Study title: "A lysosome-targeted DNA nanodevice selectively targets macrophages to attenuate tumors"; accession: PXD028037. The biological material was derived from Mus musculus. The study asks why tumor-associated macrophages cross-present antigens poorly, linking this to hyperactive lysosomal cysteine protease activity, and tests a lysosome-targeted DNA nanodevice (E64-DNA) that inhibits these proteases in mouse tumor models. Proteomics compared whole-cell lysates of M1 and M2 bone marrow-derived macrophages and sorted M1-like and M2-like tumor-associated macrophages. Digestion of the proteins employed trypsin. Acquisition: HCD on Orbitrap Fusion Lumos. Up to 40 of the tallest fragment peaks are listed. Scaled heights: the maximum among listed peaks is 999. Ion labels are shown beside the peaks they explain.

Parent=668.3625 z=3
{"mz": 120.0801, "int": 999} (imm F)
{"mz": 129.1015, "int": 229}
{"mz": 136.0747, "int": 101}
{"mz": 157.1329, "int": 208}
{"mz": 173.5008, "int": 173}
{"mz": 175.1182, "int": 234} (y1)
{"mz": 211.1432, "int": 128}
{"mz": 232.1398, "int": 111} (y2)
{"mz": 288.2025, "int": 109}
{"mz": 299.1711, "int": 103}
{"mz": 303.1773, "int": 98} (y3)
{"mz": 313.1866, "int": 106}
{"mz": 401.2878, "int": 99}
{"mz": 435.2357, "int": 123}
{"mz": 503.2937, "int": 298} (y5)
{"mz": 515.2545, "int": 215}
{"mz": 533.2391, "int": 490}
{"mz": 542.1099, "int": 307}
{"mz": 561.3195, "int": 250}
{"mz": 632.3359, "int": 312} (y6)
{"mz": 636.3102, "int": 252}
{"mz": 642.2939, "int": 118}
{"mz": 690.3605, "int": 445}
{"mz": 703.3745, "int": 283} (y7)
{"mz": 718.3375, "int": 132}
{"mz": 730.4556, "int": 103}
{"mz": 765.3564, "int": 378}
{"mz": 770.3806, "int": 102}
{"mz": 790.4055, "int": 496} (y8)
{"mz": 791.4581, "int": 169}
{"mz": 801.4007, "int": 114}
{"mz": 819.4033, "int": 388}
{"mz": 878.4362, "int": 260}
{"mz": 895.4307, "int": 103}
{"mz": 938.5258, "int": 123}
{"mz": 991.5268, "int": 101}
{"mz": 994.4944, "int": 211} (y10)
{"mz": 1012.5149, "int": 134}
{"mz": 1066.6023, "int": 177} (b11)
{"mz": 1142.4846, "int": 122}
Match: IGAIHTVVFAGFSAESLAGR
Certainty: 90%
Alternatives: n/a
Calculated monoisotopic mass: 2002.0636 Da
Probable second peptide in the scan: KDPELWGSVLLESNPYR [z=3] - y3 435.2357 | y5 636.3102 | y6 765.3564 | y7 878.4362 | y8 991.5268 | b9 1012.5149